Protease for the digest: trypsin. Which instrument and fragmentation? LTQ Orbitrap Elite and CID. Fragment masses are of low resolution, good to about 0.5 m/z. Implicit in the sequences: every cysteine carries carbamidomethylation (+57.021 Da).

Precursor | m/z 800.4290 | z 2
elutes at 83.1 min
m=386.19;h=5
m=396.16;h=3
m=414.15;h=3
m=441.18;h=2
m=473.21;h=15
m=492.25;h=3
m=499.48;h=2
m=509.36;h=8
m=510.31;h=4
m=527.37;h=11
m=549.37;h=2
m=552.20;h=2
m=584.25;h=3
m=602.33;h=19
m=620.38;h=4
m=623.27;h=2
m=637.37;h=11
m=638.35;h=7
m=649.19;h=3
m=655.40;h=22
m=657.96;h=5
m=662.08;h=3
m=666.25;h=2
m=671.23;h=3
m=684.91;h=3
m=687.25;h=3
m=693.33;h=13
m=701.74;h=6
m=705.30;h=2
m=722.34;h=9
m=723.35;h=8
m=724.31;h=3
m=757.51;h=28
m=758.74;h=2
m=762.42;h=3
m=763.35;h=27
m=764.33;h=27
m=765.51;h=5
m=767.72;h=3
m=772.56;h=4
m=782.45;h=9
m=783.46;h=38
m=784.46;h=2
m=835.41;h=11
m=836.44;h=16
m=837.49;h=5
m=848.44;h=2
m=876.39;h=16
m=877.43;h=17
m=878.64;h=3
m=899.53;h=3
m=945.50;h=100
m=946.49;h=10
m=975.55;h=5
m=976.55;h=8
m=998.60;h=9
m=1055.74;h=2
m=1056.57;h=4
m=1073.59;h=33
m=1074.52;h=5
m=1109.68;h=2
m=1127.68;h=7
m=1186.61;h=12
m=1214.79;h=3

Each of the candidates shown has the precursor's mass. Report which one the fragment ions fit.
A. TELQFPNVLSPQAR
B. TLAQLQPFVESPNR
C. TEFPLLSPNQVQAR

B

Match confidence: secure, 99%
Ions assigned:
y4	473.21
y5	602.33
y7	848.44
y8	945.50
y9	1073.59
y10	1186.61
y11++	657.96
y12++	693.33
b4	414.15
b5	527.37
b6	655.40
b8	899.53
b9	998.60
b10	1127.68
b11	1214.79
y5-H2O	584.25
y9-NH3	1056.57
b4-H2O	396.16
b5-H2O	509.36
b6-H2O	637.37
b10-H2O	1109.68
y8 M+1	946.49
y9 M+1	1074.52